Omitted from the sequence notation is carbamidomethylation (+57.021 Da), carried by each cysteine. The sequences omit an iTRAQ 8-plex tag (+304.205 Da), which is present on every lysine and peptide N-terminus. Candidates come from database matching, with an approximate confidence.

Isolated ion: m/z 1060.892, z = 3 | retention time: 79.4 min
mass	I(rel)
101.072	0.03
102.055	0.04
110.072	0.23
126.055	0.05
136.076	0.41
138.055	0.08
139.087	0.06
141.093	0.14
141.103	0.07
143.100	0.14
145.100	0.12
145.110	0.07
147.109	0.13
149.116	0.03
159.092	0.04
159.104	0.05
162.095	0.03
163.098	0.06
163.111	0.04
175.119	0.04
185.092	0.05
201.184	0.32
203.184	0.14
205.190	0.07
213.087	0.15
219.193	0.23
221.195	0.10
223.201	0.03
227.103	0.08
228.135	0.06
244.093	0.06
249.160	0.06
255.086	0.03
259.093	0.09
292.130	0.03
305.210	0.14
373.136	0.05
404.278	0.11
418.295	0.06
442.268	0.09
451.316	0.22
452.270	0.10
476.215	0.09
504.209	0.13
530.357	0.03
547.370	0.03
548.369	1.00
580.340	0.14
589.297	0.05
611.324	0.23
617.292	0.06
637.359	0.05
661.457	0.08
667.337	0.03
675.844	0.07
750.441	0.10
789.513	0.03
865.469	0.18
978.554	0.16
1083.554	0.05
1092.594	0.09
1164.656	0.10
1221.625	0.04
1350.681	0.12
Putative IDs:
#1 FQGLDLNEELYLGGYPDYGAIPK	0.99
Modifications: only the fixed ones | Cleavages seen: 13 of 22 | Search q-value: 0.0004 | Source protein: Basement membrane-specific heparan sulfate proteoglycan core protein (HSPG2, P98160) | Position in protein: 3787-3809 | Species: Homo sapiens | Neutral mass: 3179.654 Da | Order not shown by the fragments: F1-Q2, L10-Y15, P16-Y18, G19-A20
Assignments: 101.072 -> imm(Q); 102.055 -> imm(E); 136.076 -> imm(Y); 228.135 -> internal LGG; 292.130 -> internal YGA; 305.210 -> cleaved tag; 373.136 -> internal NEE; 451.316 -> y1; 504.209 -> internal PDYGA; 530.357 -> y2-H2O; 548.369 -> y2; 580.340 -> b2; 617.292 -> internal PDYGAI; 637.359 -> b3; 661.457 -> y3; 750.441 -> b4; 789.513 -> y5; 865.469 -> b5; 978.554 -> b6; 1092.594 -> b7; 1164.656 -> y8; 1221.625 -> b8; 1350.681 -> b9

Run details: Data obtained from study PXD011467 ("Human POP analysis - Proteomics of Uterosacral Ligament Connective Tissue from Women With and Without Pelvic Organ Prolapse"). Sample: Homo sapiens. The sample: material: uterosacral ligament connective tissue. The protease used was trypsin. Acquired on Q Exactive.